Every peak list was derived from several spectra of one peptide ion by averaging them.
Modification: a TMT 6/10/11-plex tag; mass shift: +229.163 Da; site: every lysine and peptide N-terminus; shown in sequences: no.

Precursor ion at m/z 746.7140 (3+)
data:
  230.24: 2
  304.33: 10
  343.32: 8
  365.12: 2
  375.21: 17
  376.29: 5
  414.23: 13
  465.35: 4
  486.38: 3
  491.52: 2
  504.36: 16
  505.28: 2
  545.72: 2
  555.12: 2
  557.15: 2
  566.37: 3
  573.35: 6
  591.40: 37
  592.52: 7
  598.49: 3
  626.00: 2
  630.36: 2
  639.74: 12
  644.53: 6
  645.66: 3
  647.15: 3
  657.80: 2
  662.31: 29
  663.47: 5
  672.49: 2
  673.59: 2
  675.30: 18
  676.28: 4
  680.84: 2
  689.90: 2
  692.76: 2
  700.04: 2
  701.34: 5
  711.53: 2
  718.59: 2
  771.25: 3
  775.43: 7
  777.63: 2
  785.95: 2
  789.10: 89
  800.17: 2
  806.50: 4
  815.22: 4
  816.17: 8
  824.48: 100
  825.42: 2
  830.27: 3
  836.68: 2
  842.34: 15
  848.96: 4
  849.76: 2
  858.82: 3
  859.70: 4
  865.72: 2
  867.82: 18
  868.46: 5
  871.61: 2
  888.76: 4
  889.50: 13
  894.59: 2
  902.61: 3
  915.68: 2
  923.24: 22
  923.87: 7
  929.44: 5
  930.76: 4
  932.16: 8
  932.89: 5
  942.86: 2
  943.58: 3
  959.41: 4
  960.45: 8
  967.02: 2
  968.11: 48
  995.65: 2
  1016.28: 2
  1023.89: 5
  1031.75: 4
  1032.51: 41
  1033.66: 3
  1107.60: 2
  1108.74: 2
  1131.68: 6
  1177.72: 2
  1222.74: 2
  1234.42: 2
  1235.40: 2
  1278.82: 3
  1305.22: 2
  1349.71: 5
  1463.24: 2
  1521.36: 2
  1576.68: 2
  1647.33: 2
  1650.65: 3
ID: IAPSMLSSDFANLASEAER
ID confidence: confident, 99%
Mods: only the fixed ones; Theoretical neutral mass: 2237.1201 Da; Intensity explained: 73%; Order not shown by the fragments: P3-S4, M5-L6
Fragment assignments: 304.33 [y2], 343.32 [b1], 375.21 [y3], 376.29 [y3 M+1], 414.23 [b2], 504.36 [y4], 505.28 [y4 M+1], 566.37 [b9++], 573.35 [y5-H2O], 591.40 [y5], 592.52 [y5 M+1], 598.49 [b4], 639.74 [b10++], 662.31 [y6], 663.47 [y6 M+1], 675.30 [b11++], 711.53 [b5-H2O], 775.43 [y7], 789.10 [b13++], 824.48 [b14++], 842.34 [b6], 867.82 [b15++], 889.50 [y8], 929.44 [b7], 932.16 [b16++], 960.45 [y9], 968.11 [b17++], 1032.51 [b18++], 1107.60 [y10], 1108.74 [y10 M+1], 1131.68 [b9], 1222.74 [y11], 1278.82 [b10], 1349.71 [b11]

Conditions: The sample under study is from Zea mays. Dissociation method: CID. Fragments were measured at unit resolution, so match them within 0.5 m/z.